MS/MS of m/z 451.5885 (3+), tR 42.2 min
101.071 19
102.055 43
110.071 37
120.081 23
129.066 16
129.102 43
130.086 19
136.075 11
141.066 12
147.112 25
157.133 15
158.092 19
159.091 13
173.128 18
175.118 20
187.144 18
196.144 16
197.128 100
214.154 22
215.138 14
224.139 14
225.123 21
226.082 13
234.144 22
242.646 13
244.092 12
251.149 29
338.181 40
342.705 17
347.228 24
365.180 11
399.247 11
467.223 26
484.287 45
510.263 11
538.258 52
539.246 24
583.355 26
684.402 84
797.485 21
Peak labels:
101.071: a1
102.055: imm(E)
110.071: imm(H)
129.102: y1-H2O
130.086: y1-NH3
147.112: y1
187.144: internal LT-CO
197.128: internal LT-H2O
214.154: a2
215.138: internal LT
224.139: b2-H2O
225.123: b2-NH3
226.082: internal EN-H2O
234.144: y2
242.646: y4²⁺
244.092: internal EN
251.149: internal HL
338.181: internal TVH
342.705: y6²⁺
347.228: y3
399.247: y7²⁺
467.223: b4-H2O
484.287: y4
538.258: b5-H2O
539.246: b5-NH3
583.355: y5
684.402: y6
797.485: y7
Proposed peptide: QLENALTVHLSK
P(correct): 0.99
Other candidates: none
Mods: none
Monoisotopic mass: 1351.7460 Da
Precursor error: -1.7 ppm
Bond coverage: 7 of 11
Residues whose order the peaks leave open: Q1-A5

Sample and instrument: The sample was prepared from Homo sapiens. Sample conditions: material: ejaculated spermatozoa. Digestion enzyme: trypsin. Fragmentation by HCD.